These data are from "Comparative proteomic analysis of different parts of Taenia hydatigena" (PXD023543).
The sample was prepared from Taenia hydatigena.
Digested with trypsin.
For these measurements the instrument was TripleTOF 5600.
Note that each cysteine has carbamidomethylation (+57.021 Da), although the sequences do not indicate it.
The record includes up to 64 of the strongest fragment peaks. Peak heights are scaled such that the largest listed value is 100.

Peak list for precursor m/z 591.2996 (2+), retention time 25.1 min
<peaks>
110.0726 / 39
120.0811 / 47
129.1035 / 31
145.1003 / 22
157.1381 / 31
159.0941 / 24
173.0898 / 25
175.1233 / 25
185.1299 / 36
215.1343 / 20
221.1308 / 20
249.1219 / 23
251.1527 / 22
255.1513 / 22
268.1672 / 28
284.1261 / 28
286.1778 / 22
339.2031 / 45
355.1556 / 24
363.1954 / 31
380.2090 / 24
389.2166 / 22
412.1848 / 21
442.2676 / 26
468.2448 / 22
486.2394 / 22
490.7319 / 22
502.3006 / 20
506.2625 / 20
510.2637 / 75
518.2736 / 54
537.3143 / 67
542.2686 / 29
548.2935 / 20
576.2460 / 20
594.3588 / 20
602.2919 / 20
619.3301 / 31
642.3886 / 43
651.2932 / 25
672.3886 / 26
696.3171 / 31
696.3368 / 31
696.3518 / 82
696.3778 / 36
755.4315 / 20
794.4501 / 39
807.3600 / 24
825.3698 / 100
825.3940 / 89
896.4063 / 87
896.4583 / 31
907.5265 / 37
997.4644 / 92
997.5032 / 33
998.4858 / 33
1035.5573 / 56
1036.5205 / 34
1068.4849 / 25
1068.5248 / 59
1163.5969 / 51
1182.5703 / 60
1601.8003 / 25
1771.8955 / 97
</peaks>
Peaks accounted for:
175.1233: y1 +R
363.1954: y3 +TS
510.2637: y4 +F
696.3518: y5 +W
825.3940: y6 +E
997.4644: y8 +TA
1068.5248: y9 +A
185.1299: b2 +LA
286.1778: b3 +T
490.7319: y8-NH3²⁺
268.1672: b3-H2O
339.2031: b4-H2O
468.2448: b5-H2O
120.0811: imm(F)
159.0941: imm(W)
First choice: LATAEWFTSR (0.99)
Formula: C54H80N14O16 | Theoretical neutral mass: 1180.5877 Da | Mass error: -2.6 ppm | Bonds covered: 8 of 9 | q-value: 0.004 | Neutral mass: 1180.585 Da